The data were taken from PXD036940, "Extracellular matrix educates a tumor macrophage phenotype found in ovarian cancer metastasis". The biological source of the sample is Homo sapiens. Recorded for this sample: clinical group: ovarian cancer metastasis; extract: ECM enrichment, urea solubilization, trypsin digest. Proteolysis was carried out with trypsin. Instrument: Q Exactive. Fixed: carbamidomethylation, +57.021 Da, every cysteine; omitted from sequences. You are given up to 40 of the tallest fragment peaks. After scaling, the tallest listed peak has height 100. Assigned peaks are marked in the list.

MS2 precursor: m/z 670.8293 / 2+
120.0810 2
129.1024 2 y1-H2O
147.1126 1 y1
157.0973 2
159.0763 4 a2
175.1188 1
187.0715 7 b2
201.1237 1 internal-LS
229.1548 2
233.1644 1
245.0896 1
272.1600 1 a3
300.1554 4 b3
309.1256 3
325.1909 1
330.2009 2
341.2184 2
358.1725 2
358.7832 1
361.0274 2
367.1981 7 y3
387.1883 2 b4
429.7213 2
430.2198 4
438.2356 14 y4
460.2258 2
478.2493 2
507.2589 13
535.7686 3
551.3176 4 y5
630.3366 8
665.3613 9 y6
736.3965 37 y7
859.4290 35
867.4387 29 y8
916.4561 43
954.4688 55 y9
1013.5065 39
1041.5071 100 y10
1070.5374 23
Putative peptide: DALSSMANIAGYK
Match confidence: 0.99
Not ruled out: none
Elemental formula: C57H93N15O20S | Calculated monoisotopic mass: 1339.6442 Da | Precursor error: -0.1 ppm | Backbone bonds with an ion: 10 of 12 | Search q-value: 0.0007 | Organism: Homo sapiens | Measured neutral mass: 1339.644 Da | Specificity: one end was not made by the enzyme | Order not shown by the fragments: D1-A2, G11-Y12